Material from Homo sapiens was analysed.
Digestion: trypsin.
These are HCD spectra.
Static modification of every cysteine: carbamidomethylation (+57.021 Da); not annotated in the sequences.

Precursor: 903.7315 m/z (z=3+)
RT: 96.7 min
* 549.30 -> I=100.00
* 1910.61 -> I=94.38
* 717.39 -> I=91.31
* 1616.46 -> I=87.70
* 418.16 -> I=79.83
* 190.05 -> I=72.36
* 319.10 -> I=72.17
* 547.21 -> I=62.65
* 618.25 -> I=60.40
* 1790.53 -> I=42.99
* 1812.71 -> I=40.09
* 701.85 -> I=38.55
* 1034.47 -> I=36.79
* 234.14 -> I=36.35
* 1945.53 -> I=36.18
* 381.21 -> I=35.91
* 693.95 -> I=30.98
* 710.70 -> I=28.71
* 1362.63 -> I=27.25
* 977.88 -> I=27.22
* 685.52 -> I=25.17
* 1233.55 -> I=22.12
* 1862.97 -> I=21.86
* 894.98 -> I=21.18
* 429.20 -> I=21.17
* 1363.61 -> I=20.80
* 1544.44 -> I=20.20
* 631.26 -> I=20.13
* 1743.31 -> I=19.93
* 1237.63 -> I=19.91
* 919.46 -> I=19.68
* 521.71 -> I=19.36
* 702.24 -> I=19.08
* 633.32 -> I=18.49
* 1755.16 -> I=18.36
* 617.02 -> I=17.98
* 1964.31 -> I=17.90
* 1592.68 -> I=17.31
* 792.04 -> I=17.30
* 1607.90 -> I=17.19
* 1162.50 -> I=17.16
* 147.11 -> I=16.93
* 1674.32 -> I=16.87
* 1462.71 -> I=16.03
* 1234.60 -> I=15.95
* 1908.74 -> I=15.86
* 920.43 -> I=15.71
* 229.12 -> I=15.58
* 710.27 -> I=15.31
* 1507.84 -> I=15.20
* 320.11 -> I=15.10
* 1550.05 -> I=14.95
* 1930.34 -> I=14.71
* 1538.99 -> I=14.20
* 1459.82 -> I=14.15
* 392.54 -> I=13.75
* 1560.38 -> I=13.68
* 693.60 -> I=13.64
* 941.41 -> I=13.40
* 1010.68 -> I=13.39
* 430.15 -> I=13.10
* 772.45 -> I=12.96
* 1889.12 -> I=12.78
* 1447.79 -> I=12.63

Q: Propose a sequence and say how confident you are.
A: (+42.01)-M(+15.99)EVEAVCGGAGEVEAQDSDPAPAFSK (firm, 99%)

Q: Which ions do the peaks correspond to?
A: y5 at 549.30, y7 at 717.39, b3 at 418.16, b1 at 190.05, b2 at 319.10, b4 at 547.21, b5 at 618.25, y10 at 1034.47, y2 at 234.14, y3 at 381.21, y13 at 1362.63, y9 at 919.46, y1 at 147.11

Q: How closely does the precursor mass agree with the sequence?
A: That is an error of +5.3 ppm, since the calculated m/z is 903.7267.

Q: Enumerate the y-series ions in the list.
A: y1, y2, y3, y5, y7, y9, y10 and y13.

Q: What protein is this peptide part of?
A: Replication factor C subunit 2 (RFC2, P35250), residues 1 to 26.